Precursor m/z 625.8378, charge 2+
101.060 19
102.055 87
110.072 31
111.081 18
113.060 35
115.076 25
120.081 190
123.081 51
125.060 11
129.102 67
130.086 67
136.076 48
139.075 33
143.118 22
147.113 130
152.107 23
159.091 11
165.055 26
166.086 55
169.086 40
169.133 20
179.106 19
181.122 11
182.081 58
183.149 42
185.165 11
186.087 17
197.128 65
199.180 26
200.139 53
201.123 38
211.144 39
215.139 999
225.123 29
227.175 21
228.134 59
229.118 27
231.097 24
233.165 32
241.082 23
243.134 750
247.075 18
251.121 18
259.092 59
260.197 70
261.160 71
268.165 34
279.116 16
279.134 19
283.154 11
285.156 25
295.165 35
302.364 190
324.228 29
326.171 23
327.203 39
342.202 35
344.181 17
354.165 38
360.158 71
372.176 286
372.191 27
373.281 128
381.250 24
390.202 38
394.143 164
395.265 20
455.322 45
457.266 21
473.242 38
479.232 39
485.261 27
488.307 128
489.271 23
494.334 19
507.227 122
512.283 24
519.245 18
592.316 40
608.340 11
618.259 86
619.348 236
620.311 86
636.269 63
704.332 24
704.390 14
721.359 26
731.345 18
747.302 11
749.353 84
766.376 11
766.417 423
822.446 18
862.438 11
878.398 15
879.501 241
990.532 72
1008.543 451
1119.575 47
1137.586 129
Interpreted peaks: 147.113 y1 +K, 260.197 y2 +I, 373.281 y3 +L, 488.307 y4 +D, 619.348 y5 +M, 766.417 y6 +F, 879.501 y7 +L, 1008.543 y8 +E, 1137.586 y9 +E, 243.134 b2 +LE, 372.176 b3 +E, 485.261 b4 +L, 878.398 b7 +FMD, 129.102 y1-H2O, 130.086 y1-NH3, 990.532 y8-H2O, 1119.575 y9-H2O, 225.123 b2-H2O, 354.165 b3-H2O, 215.139 a2, 344.181 a3, 457.266 a4, 199.180 LI-CO internal, 201.123 DL-CO internal, 227.175 LI internal, 229.118 DL internal, 231.097 EE-CO internal, 233.165 LF-CO internal, 241.082 EE-H2O internal, 247.075 MD internal, 251.121 FM-CO internal, 259.092 EE internal, 261.160 LF internal, 279.116 FM internal, 342.202 DLI internal, 360.158 MDL internal, 372.191 ELF-H2O internal, 390.202 ELF internal, 394.143 FMD internal, 473.242 MDLI internal, 507.227 LFMD internal, 519.245 EELF internal, 102.055 immonium E, 120.081 immonium F
Ranked matches: {"LEELFMDLIK": "almost certain"}
Mods: none
Formula: C58H95N11O17S
Monoisotopic mass: 1249.6628 Da
Error: -1.4 ppm
Intensity explained: 74%
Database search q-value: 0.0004
Order not fixed by the main ion series: none

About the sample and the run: Biological source: Legionella pneumophila. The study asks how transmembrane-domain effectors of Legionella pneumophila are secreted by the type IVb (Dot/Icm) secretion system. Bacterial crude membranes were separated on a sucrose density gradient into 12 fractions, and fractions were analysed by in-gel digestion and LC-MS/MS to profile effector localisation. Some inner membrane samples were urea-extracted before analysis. Cleavage enzyme: trypsin. For these measurements the instrument was Q Exactive and fragmentation was done by HCD.